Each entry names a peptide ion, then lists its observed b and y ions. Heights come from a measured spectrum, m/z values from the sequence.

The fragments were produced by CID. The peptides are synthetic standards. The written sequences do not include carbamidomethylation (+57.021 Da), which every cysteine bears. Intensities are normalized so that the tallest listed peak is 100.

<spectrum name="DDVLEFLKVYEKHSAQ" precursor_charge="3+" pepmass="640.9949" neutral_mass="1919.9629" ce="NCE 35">
<x>218.114 231.061 285.653 305.146 330.130 350.175 431.706 442.204 443.214 481.241 530.290 545.288 570.299 572.256 601.830 611.821 675.364 676.343 699.342 719.325 739.886 740.390 796.428 808.920 832.409 845.962 852.436 862.405 887.954 903.475 960.504 961.474 1059.572 1089.569 1202.653 1222.635 1349.721 1351.678 1478.764 1479.773</x>
<i>1 3 1 1 14 1 3 2 4 3 1 4 4 3 3 1 11 16 4 2 62 62 100 1 4 32 4 6 30 1 1 3 3 1 1 1 1 1 1 1</i>
<ann>"y2" "b2" "y5++" "y3" "b3" "y6++" "y7++" "y4" "b4" "y8++" "b9++" "y9++" "y5" "b5" "y10++" "b10++" "y11++" "b11++" "y6" "b6" "y12++" "b12++" "y13++" "b13++" "b7" "y14++" "b14++" "y7" "b15++" "y15++" "b8" "y8" "b9" "y9" "y10" "b10" "y11" "b11" "y12" "b12"</ann>
</spectrum>

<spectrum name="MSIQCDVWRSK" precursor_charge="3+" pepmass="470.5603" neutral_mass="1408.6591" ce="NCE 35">
<x>147.113 219.080 234.145 288.666 332.164 338.200 390.246 395.714 460.222 475.729 576.325 588.768 596.301 620.253 632.284 639.817 675.394 735.280 790.421 834.348 950.451 1020.428 1078.510</x>
<i>1 3 1 1 1 5 1 1 1 1 2 1 43 1 1 100 1 2 1 1 1 1 1</i>
<ann>"y1" "b2" "y2" "y4++" "b3" "y5++" "y3" "y6++" "b4" "y7++" "y4" "b9++" "y9++" "b5" "b10++" "y10++" "y5" "b6" "y6" "b7" "y7" "b8" "y8"</ann>
</spectrum>

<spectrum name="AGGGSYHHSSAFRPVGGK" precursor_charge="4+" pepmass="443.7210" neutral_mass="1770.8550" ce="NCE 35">
<x>129.066 131.081 147.113 186.087 204.134 205.131 243.109 254.154 256.445 261.156 306.843 307.193 314.467 315.635 330.141 338.146 360.224 380.727 381.540 384.165 416.245 427.227 427.681 439.202 457.277 459.761 471.553 481.581 493.204 503.277 504.576 506.715 510.592 529.599 542.590 567.613 571.807 580.249 613.378 630.263 640.336 721.868 756.361 760.446 767.322 784.871 813.382 831.484 918.516 1005.548</x>
<i>1 1 1 1 1 1 1 1 1 1 1 1 1 1 1 1 1 1 2 1 1 3 3 1 1 1 1 2 1 3 2 1 3 9 12 100 3 2 1 1 1 1 1 1 1 1 1 1 1 1</i>
<ann>"b2" "y3++" "y1" "b3" "y2" "y6+++" "b4" "y7+++" "b8+++" "y3" "y9+++" "y6++" "b10+++" "b7++" "b5" "b11+++" "y4" "y7++" "y11+++" "b8++" "y8++" "y12+++" "b9++" "b13+++" "y5" "y9++" "b14+++" "y13+++" "b6" "y10++" "b15+++" "b11++" "y14+++" "y15+++" "b17+++" "y17+++" "y11++" "b12++" "y6" "b7" "y12++" "y13++" "b15++" "y7" "b8" "b16++" "b17++" "y8" "y9" "y10"</ann>
</spectrum>

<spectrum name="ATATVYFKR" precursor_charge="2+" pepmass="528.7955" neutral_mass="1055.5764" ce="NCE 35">
<x>173.092 175.119 244.129 303.214 307.176 345.177 356.711 407.235 441.740 442.753 444.245 450.282 493.277 607.309 613.346 712.414 754.377 813.462 882.472 884.499 985.547</x>
<i>8 6 1 5 3 7 8 21 1 75 4 21 30 1 100 40 1 30 1 24 1</i>
<ann>"b2" "y1" "b3" "y2" "y4++" "b4" "y5++" "y6++" "b8++" "y7++" "b5" "y3" "y8++" "b6" "y4" "y5" "b7" "y6" "b8" "y7" "y8"</ann>
</spectrum>

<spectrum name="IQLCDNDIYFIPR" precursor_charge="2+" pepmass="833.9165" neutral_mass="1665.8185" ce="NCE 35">
<x>242.150 272.172 355.234 385.256 462.253 515.265 519.274 532.324 630.292 656.803 695.388 713.345 744.334 777.375 808.472 859.361 923.499 972.445 1037.542 1135.509 1152.568 1282.577 1312.599 1395.661 1425.683 1492.714 1553.742</x>
<i>9 49 15 39 1 14 2 45 11 12 100 88 12 21 23 12 23 34 22 24 86 36 73 82 95 3 1</i>
<ann>"b2" "y2" "b3" "y3" "y7++" "b4" "y8++" "y4" "b5" "y10++" "y5" "y11++" "b6" "y12++" "y6" "b7" "y7" "b8" "y8" "b9" "y9" "b10" "y10" "b11" "y11" "b12" "y12"</ann>
</spectrum>

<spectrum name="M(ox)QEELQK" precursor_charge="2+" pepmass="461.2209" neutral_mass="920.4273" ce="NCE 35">
<x>147.113 259.153 275.171 276.101 388.255 405.144 517.298 534.186 646.341 647.271 774.399 775.329</x>
<i>17 16 15 60 29 19 51 26 100 36 24 31</i>
<ann>"y1" "y4++" "y2" "b2" "y3" "b3" "y4" "b4" "y5" "b5" "y6" "b6"</ann>
</spectrum>

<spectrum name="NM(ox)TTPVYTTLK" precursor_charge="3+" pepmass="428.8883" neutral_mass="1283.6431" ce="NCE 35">
<x>147.113 181.126 231.650 260.197 262.086 313.181 361.245 362.716 363.133 411.242 462.292 464.181 512.290 561.234 585.807 625.356 660.302 724.424 821.477 823.365</x>
<i>1 4 3 2 16 23 5 4 4 100 15 30 4 73 3 67 21 2 1 1</i>
<ann>"y1" "y3++" "y4++" "y2" "b2" "y5++" "y3" "y6++" "b3" "y7++" "y4" "b4" "y9++" "b5" "y10++" "y5" "b6" "y6" "y7" "b7"</ann>
</spectrum>

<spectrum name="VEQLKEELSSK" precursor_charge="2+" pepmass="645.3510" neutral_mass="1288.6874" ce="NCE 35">
<x>229.118 234.145 299.682 321.177 346.677 357.177 364.203 410.724 428.724 434.261 467.266 470.261 528.782 531.295 563.304 595.817 598.356 692.346 727.398 820.441 856.441 933.525 969.525 1056.557 1061.584 1143.589 1190.626</x>
<i>13 9 1 24 1 46 1 1 1 30 3 31 1 62 32 55 7 71 17 100 25 58 23 14 32 11 1</i>
<ann>"b2" "y2" "b5++" "y3" "y6++" "b3" "b6++" "y7++" "b7++" "y4" "y8++" "b4" "b9++" "y9++" "y5" "y10++" "b5" "y6" "b6" "y7" "b7" "y8" "b8" "b9" "y9" "b10" "y10"</ann>
</spectrum>

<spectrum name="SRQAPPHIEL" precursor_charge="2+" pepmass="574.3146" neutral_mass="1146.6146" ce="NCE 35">
<x>244.140 261.145 270.648 319.174 372.199 387.704 443.236 444.246 508.767 511.287 530.799 540.289 608.340 637.342 705.393 774.401 776.430 887.485 904.489 1016.527</x>
<i>2 1 2 5 2 79 20 56 100 2 1 6 4 2 17 23 1 7 1 1</i>
<ann>"b2" "y2" "b5++" "b6++" "b3" "b7++" "b4" "b8++" "b9++" "y4" "y9++" "b5" "y5" "b6" "y6" "b7" "y7" "b8" "y8" "b9"</ann>
</spectrum>

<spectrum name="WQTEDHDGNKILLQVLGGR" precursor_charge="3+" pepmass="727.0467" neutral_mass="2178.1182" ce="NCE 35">
<x>232.140 289.162 315.145 315.190 399.164 402.246 416.193 428.274 485.188 501.314 542.210 545.235 605.885 606.257 629.373 660.262 662.799 691.909 719.341 742.457 760.439 775.884 797.321 817.952 839.913 855.541 882.474 889.447 912.348 932.997 945.989 968.625 969.370 974.500 997.027 1003.010 1083.413 1096.720 1210.763 1211.508 1267.784 1324.592 1550.760</x>
<i>4 8 11 11 7 20 5 10 14 22 4 14 17 29 33 22 40 11 26 25 21 11 9 6 23 57 15 20 24 100 23 33 13 18 11 8 6 6 13 6 3 3 1</i>
<ann>"y2" "y3" "b2" "y6++" "b6++" "y4" "b3" "y8++" "b8++" "y5" "b9++" "b4" "y11++" "b10++" "y6" "b5" "b11++" "y13++" "b12++" "y7" "y14++" "b13++" "b6" "y15++" "b14++" "y8" "y16++" "b15++" "b7" "y17++" "b16++" "y9" "b8" "b17++" "y18++" "b18++" "b9" "y10" "y11" "b10" "y12" "b11" "b13"</ann>
</spectrum>

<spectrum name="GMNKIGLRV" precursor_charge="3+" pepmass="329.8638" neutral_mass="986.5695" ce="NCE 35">
<x>118.086 189.069 194.139 216.107 222.650 272.649 274.187 279.192 301.160 303.112 343.240 357.702 387.271 400.261 431.207 435.753 444.293 465.781 544.291 557.377 601.313 685.472</x>
<i>1 6 1 1 2 2 1 1 1 1 2 1 2 100 1 1 15 2 1 2 1 1</i>
<ann>"y1" "b2" "y3++" "b4++" "y4++" "b5++" "y2" "y5++" "b6++" "b3" "y6++" "b7++" "y3" "y7++" "b4" "b8++" "y4" "y8++" "b5" "y5" "b6" "y6"</ann>
</spectrum>